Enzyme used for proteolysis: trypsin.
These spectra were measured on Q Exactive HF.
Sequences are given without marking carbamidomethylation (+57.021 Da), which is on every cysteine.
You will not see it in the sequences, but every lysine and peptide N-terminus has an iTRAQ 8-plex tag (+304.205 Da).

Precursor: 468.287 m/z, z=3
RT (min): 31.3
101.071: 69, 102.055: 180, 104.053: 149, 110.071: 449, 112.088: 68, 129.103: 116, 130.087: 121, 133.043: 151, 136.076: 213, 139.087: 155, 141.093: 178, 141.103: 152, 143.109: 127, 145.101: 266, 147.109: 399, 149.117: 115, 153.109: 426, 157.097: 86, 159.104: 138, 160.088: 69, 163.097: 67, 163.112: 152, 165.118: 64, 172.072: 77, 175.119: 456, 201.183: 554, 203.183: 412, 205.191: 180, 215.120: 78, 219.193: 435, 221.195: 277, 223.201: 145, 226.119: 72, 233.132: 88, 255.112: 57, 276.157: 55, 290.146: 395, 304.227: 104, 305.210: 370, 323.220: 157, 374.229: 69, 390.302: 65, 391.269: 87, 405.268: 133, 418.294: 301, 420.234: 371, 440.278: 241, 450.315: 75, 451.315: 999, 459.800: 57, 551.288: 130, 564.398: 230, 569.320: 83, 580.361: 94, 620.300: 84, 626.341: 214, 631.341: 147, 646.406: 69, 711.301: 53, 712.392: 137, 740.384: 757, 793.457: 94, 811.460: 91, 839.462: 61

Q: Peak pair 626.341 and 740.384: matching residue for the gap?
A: Taking the difference yields 114.043, in agreement with asparagine (N), residue mass 114.043.

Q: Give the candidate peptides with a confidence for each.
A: YTGNVIK
Assignment confidence: fairly confident
Also possible: none found

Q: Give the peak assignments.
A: 451.315 is y1; 564.398 is y2; 569.320 is b2; 626.341 is b3; 740.384 is b4; 440.278 is a1; 712.392 is a4; 136.076 is Imm-Y; 305.210 is tag ion

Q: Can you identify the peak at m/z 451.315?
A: Peak at m/z 451.315, assigned y1: the last residue (K), charge 1+.

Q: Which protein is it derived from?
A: serine C-palmitoyltransferase (SPTLC2, A0A452FLI5), residues 162 to 168; the same sequence is also encoded elsewhere (other genes: 1).

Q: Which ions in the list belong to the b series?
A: b2, b3 and b4.